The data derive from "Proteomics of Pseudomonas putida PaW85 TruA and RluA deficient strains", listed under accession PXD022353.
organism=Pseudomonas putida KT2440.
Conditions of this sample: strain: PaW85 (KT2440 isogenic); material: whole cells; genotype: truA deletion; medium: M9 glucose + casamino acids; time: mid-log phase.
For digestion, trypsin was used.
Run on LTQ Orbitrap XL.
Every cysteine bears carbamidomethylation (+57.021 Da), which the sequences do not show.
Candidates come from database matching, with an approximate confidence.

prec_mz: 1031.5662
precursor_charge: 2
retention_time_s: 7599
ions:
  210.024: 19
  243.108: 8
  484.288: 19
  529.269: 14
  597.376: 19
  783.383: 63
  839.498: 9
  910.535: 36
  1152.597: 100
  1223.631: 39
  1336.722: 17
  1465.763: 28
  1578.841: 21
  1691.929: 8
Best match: NQKLIEIAPSPQLTPEQR (confidence 90%)
Modifications: none; Matched intensity: 79%; Protein: Biotin carboxylase (pycA, Q88C36); Species: Pseudomonas putida; Observed mass: 2061.118 Da
Assignments: 1152.597 is y10+ | 1223.631 is y11+ | 910.535 is b8+ | 1465.763 is y13+ | 1578.841 is y14+ | 597.376 is b5+ | 484.288 is b4+ | 1336.722 is y12+ | 529.269 is y4+ | 839.498 is b7+ | 1691.929 is y15+ | 243.108 is b2+